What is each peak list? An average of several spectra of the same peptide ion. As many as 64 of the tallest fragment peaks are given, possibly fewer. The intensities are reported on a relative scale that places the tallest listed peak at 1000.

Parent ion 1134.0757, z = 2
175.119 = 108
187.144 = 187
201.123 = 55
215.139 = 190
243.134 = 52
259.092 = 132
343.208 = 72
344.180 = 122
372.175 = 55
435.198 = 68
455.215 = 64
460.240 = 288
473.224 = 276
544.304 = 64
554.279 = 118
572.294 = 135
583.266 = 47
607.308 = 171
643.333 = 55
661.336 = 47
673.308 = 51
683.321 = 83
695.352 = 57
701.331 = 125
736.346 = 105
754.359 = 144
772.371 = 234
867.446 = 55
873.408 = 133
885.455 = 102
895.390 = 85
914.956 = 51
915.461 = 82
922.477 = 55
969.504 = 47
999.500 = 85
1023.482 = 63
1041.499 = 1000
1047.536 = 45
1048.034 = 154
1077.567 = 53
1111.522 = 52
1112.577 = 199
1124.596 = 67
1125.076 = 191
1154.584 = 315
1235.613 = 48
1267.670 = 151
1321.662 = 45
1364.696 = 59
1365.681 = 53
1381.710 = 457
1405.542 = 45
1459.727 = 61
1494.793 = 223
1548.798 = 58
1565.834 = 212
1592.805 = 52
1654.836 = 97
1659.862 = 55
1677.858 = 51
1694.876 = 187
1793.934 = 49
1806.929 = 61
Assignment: TLEEVEAIN[+0.9840]LLPAHEFPTDK, 0.99
Calculated monoisotopic mass: 2266.1369 Da | Order not shown by the fragments: T1-L2, P12-A13, P17-K20
Assigned peaks: 1041.499 = y(9) | 1154.584 = y(10) | 460.240 = y(4) | 473.224 = b(4) | 772.371 = b(7) | 1125.076 = parent-H2O 2+ | 215.139 = b(2) | 187.144 = a(2) | 607.308 = y(5) | 1267.670 = y(11) | 754.359 = b(7)-H2O | 572.294 = b(5) | 873.408 = y(7) | 259.092 = internal EE | 701.331 = b(6) | 344.180 = b(3) | 554.279 = b(5)-H2O | 736.346 = y(6) | 885.455 = b(8) | 683.321 = b(6)-H2O | 435.198 = internal PAHE | 455.215 = b(4)-H2O | 544.304 = a(5) | 1023.482 = y(9)-H2O | 1548.798 = y(14)-H2O | 867.446 = b(8)-H2O | 372.175 = internal LEE | 243.134 = internal LE | 1677.858 = y(15)-H2O

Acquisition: The origin of the sample is Escherichia coli. Method used for fragmentation: HCD.